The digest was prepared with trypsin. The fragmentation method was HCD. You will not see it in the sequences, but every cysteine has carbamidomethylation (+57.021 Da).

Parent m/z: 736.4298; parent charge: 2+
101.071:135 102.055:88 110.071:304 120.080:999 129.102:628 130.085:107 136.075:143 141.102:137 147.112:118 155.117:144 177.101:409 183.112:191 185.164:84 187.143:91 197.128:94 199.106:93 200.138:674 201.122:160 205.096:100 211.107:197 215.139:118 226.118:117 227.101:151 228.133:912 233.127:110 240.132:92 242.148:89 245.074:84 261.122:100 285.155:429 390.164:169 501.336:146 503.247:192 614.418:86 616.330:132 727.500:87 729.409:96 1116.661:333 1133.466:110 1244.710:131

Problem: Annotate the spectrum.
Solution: 147.112: y1 +K | 501.336: y4 +LQI | 614.418: y5 +L | 727.500: y6 +L | 1116.661: y9 +PYE | 1244.710: y11 +GA | 228.133: b2 +NL | 285.155: b3 +G | 129.102: y1-H2O | 130.085: y1-NH3 | 211.107: b2-NH3 | 200.138: a2 | 226.118: internal GAP | 242.148: internal LGA | 390.164: internal PYE | 503.247: internal PYEL | 616.330: internal PYELL | 729.409: internal PYELLL | 101.071: immonium Q | 102.055: immonium E | 136.075: immonium Y

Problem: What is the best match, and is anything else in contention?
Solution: NLGAPYELLLQIK
Conf.: 99%

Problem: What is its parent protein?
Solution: Pyridoxal 5'-phosphate synthase subunit PdxS (pdxS, P37527), residues 188 to 200.

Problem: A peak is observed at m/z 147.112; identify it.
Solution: m/z 147.112 = y1; the last residue (K), charge 1+.